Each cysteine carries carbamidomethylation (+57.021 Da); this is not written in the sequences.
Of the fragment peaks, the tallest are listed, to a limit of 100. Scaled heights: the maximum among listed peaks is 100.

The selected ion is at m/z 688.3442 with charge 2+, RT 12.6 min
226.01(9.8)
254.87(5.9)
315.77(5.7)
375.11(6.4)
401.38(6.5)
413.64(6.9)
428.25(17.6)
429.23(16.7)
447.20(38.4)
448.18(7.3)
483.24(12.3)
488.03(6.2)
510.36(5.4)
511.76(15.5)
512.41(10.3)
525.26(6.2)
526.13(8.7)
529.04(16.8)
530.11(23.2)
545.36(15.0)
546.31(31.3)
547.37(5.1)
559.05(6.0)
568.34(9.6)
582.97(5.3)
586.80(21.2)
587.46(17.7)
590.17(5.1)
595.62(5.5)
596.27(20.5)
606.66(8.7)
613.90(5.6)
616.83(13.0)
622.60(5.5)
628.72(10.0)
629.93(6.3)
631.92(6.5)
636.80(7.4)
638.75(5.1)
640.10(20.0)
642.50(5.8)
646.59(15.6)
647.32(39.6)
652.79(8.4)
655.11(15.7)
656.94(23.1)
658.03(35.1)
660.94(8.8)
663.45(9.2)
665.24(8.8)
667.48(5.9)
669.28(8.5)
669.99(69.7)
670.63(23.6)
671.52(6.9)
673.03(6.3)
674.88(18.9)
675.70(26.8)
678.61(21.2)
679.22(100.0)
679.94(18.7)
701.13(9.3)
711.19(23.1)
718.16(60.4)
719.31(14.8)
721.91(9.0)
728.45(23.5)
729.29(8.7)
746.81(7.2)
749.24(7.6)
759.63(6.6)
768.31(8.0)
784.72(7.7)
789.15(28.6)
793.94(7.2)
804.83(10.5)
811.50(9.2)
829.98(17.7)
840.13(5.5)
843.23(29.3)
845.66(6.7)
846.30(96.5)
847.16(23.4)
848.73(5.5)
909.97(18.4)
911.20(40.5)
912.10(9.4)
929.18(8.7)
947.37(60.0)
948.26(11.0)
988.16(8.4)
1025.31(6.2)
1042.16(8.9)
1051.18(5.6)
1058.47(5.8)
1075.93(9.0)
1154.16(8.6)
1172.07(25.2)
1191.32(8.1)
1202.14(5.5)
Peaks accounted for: y4 (447.20); y4 13C (448.18); y5-NH3 (529.04); b5 (530.11); y5 (546.31); y5 13C (547.37); a6 (559.05); y12^2 (596.27); y13^2 (631.92); b7-H2O (640.10); y6 (647.32); b7 (658.03); prec-H2O^2 (679.22); b8-H2O (711.19); y7 (718.16); y7 13C (719.31); y8 (789.15); y9 (846.30); y9 13C (847.16); b10-H2O (911.20); b10-H2O 13C (912.10); b10 (929.18); y10 (947.37); y10 13C (948.26); b11-H2O (1025.31); y11-H2O (1058.47); y12 (1191.32)
Match: LAN(deam)ETGAATVNEGK (prob. 0.95)
Modified residues: deamidation on N3 | Formula: C56H94N16O24 | Bonds covered: 9 of 13 | Protein: PTS system IIC component (Gat family) (C8U37_110108, A0A2T5IK24) | Location: 381-394 | Protein's organism: Trichococcus patagoniensis | Order not shown by the fragments: N3-E4, N11-K14

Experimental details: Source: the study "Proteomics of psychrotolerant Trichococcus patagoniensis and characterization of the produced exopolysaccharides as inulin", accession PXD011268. Origin (species): Trichococcus patagoniensis. Experimental condition: strain: DSM 18806T; material: cells; treatment: growth at 30 °C; extract: French press lysate, in-gel tryptic digest; fraction: gel slice c. The protein sample was treated with trypsin for digestion. Spectra were recorded on LTQ Orbitrap using CID fragmentation. Fragment m/z values are accurate only to about 0.5.